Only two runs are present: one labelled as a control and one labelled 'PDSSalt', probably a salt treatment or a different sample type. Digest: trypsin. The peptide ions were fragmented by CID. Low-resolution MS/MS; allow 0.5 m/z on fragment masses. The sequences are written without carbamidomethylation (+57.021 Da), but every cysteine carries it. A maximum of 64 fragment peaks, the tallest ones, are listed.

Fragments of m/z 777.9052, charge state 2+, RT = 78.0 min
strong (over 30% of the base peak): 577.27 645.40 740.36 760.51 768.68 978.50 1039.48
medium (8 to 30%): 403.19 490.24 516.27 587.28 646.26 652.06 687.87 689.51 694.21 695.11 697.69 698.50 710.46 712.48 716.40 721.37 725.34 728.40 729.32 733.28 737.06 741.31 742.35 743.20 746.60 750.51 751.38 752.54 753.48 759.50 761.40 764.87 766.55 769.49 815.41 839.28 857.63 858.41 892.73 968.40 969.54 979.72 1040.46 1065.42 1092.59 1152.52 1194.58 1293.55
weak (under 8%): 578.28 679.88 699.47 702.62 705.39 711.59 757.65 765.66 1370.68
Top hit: LAAFLAEVYSEVDK (99%)
Modifications: none
Molecular formula: C72H111N15O23
Ion assignments: 490.24 y4 | 577.27 y5 | 740.36 y6 | 839.28 y7 | 968.40 y8 | 1039.48 y9 | 1152.52 y10 | 1370.68 y12 | 721.37 y13^2 | 403.19 b4 | 516.27 b5 | 587.28 b6 | 716.40 b7 | 815.41 b8 | 978.50 b9 | 1065.42 b10 | 1194.58 b11 | 1293.55 b12 | 768.68 prec-18^2 | 578.28 y5 iso1 | 741.31 y6 iso1 | 969.54 y8 iso1 | 1040.46 y9 iso1